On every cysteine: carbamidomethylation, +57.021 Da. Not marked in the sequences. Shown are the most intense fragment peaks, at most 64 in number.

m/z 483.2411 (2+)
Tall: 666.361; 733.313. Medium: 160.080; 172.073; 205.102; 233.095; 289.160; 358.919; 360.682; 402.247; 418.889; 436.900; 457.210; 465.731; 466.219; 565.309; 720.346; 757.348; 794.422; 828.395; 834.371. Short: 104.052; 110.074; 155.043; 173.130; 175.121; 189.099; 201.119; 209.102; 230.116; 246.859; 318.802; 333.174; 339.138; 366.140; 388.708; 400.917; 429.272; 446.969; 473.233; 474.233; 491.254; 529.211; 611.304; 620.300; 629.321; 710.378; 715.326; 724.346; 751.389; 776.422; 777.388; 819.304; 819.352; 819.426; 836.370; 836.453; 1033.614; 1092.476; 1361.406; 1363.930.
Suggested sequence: GNQTYINR, probability 99%
Modifications: none
Calculated monoisotopic mass: 964.4726 Da
Precursor error: -5.2 ppm
Share of listed intensity explained: 32%
Backbone bonds with an ion: 6 of 7
Protein match: Glycosyltransferase (CEY00_Acc23766, A0A2R6Q056)
Observed mass: 964.468 Da
Peak assignments:
  155.04 b(2)-NH3
  172.07 b(2)
  175.12 y(1)
  289.16 y(2)
  388.71 y(6)-H2O²⁺
  402.25 y(3)
  474.23 prec-H2O²⁺
  565.31 y(4)
  666.36 y(5)
  776.42 y(6)-H2O
  777.39 y(6)-NH3
  794.42 y(6)

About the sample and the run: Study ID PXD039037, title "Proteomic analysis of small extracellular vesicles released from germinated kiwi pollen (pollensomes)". Species of origin: Actinidia chinensis. Conditions of this sample: material: extracellular vesicles from pollen; treatment: germinated pollen; medium: germination medium (10% sucrose, boric acid, calcium nitrate). Enzymatic digestion was performed using trypsin. Run on TripleTOF 6600.